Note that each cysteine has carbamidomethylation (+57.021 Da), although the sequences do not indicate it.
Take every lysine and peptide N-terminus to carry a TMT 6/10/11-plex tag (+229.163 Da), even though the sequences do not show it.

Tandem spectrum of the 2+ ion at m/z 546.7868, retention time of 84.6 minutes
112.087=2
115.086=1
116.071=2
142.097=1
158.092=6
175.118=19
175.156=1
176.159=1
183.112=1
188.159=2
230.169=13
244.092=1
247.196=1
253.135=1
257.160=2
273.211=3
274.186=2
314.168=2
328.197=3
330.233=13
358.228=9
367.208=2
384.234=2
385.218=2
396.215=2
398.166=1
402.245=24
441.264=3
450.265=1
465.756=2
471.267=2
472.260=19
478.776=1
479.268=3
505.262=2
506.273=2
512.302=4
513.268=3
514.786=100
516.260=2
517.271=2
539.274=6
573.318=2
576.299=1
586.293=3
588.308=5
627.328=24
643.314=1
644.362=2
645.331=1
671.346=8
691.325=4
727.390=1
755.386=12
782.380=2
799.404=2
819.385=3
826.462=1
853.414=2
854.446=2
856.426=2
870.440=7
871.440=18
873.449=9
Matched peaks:
- y1 +R, 175.118
- y2 +V, 274.186
- y3 +Q, 402.245
- y4 +D, 517.271
- y5 +A, 588.308
- b1 +Q, 358.228
- b2 +M[Oxidation], 505.262
- b3 +A, 576.299
- b4 +D, 691.325
- b5 +Q, 819.385
- y1-NH3, 158.092
- y2-NH3, 257.160
- y3-H2O, 384.234
- y3-NH3, 385.218
- y6-CH4SO, 671.346
- b2-CH4SO, 441.264
- b3-CH4SO, 512.302
- b4-CH4SO, 627.328
- b5-CH4SO, 755.386
- a1, 330.233
- parent-CH4SO 2+, 514.786
- imm R-NH3, 112.087
- whole tag, 230.169
Possible identities:
- QM[Oxidation]ADQVR [near certain, 99%]
PTMs: oxidation on M2; Elemental formula: C41[13C]4H78N13[15N]O15S; Calculated mass: 1091.5596 Da; Matched intensity: 68%; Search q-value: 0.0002; Source protein: Uncharacterized protein (CHLRE_08g372350v5, A8JEU9); Location: 231-237; Measured neutral mass: 1091.559 Da

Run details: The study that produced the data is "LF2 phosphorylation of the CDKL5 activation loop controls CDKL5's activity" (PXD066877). organism=Chlamydomonas reinhardtii. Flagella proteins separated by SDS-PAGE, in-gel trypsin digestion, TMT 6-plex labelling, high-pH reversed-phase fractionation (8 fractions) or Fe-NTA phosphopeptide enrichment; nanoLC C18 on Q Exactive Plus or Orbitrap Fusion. Conditions of this sample: method: TMT 6-plex, Q Exactive Plus. Proteolytic enzyme: trypsin. Fragmentation was done with HCD.